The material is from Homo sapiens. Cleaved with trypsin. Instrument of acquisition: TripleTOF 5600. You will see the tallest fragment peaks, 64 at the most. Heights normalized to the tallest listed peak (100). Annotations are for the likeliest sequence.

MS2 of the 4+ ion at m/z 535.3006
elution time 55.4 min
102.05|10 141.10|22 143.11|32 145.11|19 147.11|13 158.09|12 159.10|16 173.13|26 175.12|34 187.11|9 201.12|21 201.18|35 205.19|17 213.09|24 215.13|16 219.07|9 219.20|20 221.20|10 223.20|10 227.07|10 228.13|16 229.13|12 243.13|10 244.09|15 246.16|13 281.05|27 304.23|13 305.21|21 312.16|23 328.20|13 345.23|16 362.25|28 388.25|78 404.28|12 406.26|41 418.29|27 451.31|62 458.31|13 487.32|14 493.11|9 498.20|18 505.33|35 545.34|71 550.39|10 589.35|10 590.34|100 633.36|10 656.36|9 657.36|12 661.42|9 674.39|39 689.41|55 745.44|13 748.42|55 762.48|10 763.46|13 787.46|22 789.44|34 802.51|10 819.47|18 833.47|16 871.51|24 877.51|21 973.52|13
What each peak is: y1+ +K[iTRAQ8plex] at 451.31; y2+ +V at 550.39; y4+ +PD at 762.48; b3+ +[iTRAQ8plex]-LGD at 590.34; b4+ +V at 689.41; b5+ +I at 802.51; y4-NH3+ at 745.44; b6-H2O+ at 871.51; a4+ at 661.42; intact tag at 305.21
Proposed peptide: [iTRAQ8plex]-LGDVISIQPC[Methylthio]PDVK[iTRAQ8plex]
Certainty: probable
Next best: -
Modifications: an iTRAQ 8-plex tag on the N-terminus, methylthio (MMTS) blocking on C10 and an iTRAQ 8-plex tag on K14
Molecular formula: C80[13C]14H160N22[15N]2O27S2
Monoisotopic mass: 2137.1737 Da
Precursor mass error: -0.2 ppm
Cleavages seen: 6 of 13
From protein: Transitional endoplasmic reticulum ATPase (VCP, P55072)
Position in protein: 96-109